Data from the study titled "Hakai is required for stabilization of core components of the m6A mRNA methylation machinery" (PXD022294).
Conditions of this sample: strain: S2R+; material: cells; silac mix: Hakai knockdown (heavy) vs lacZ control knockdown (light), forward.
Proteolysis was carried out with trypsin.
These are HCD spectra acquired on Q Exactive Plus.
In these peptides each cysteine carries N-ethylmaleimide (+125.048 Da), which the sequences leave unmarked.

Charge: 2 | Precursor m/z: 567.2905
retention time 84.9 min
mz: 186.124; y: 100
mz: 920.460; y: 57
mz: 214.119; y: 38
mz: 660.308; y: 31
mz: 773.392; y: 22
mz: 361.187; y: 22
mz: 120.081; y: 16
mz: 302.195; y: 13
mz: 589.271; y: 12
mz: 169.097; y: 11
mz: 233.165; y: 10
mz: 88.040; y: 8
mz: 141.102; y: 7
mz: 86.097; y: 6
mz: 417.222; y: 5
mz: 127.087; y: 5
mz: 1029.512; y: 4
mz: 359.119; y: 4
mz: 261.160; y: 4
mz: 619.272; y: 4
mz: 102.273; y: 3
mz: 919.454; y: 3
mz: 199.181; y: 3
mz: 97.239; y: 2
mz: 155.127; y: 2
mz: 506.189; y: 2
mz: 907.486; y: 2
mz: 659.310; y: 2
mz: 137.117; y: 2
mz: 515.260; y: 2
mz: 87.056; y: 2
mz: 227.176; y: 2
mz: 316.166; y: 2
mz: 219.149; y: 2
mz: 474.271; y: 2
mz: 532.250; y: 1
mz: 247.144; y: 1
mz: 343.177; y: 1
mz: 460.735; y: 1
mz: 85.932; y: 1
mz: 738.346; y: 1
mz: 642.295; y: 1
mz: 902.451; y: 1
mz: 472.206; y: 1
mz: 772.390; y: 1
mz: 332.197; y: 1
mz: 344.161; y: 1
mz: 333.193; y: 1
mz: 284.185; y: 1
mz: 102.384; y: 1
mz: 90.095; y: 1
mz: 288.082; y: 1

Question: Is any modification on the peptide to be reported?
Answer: Yes, it carries a heavy SILAC label on K10.

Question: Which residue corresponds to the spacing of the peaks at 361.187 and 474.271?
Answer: Between the peaks lies a gap of 113.084, matching leucine or isoleucine (L/I), for which the residue mass is 113.084.

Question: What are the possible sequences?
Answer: NVFIAGDDFK[Label:13C(6)15N(2)], confident

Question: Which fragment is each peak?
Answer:
186.12 a(2)
920.46 y(8)
214.12 b(2)
660.31 y(6)
773.39 y(7)
361.19 b(3)
120.08 imm(F)
302.20 y(2)
589.27 y(5)
233.17 int(FI-CO)
88.04 imm(D)
86.10 imm(L/I)
417.22 y(3)
359.12 int(AGDD)
261.16 int(FI)
155.13 y(1)
137.12 y(1)-H2O
87.06 a(1)
219.15 int(VF-CO)
474.27 b(4)
532.25 y(4)
247.14 int(VF)
343.18 b(3)-H2O
460.74 y(8)^2
642.30 y(6)-H2O
902.45 y(8)-H2O
332.20 int(FIA)
344.16 b(3)-NH3
333.19 a(3)
284.19 y(2)-H2O
288.08 int(GDD)